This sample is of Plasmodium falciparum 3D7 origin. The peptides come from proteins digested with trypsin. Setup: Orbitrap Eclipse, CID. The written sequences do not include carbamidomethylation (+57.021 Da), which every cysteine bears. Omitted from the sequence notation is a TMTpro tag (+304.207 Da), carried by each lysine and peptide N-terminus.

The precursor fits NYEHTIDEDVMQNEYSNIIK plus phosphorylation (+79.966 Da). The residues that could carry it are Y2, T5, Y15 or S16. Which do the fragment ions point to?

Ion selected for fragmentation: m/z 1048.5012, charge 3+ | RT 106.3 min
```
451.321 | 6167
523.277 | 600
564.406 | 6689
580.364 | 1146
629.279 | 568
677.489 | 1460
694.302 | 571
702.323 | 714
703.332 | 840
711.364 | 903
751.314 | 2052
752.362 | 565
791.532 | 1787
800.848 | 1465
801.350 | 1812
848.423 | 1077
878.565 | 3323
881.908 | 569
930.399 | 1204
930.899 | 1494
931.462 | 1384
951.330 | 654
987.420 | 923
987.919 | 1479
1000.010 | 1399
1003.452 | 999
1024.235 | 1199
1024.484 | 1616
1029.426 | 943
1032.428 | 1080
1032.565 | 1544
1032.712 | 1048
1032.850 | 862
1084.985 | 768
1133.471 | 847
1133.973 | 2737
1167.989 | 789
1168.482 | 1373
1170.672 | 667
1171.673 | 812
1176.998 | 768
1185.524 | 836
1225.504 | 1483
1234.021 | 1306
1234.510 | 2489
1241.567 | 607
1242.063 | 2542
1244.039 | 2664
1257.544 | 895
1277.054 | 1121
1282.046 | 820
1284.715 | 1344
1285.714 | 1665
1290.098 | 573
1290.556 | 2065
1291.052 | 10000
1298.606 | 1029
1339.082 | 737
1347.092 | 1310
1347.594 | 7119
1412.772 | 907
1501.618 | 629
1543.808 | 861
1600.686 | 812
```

The peptide is NYEHT[Phospho]IDEDVMQNEYSNIIK, with the modification on T5. Judged by b3 at 711.364 and b4 at 848.423, the fit is to T5 and not to Y2. Putting the modification on T5 matches b9 2+ at 751.314, b10 2+ at 800.848 and y8 at 1284.715; putting it on Y15 does not. The evidence from b9 2+ at 751.314, b10 2+ at 800.848 and y5 at 878.565 fits T5 and not S16.

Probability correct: 98%
Peak identities:
564.406,y2
451.321,y1
878.565,y5
1290.556,b18 2+
751.314,b9 2+
801.350,b10 2+ isotope
791.532,y4
1285.714,y8 isotope
930.899,b12 2+ isotope
1225.504,b17-NH3 2+
987.919,b13 2+ isotope
800.848,b10 2+
677.489,y3
931.462,b5-H3PO4
1168.482,b16-NH3 2+
1284.715,y8
1347.092,b19 2+
1234.021,b17 2+
930.399,b12 2+
848.423,b4
987.420,b13 2+
1412.772,y9
711.364,b3
1257.544,b7
1543.808,y10
1133.471,b15 2+
1282.046,b18-NH3 2+
1171.673,y7 isotope
1600.686,b10
1167.989,b16-H2O 2+
1176.998,b16 2+
702.323,b9-H3PO4 2+
1170.672,y7
1501.618,b9
1241.567,b18-H3PO4 2+
629.279,b7 2+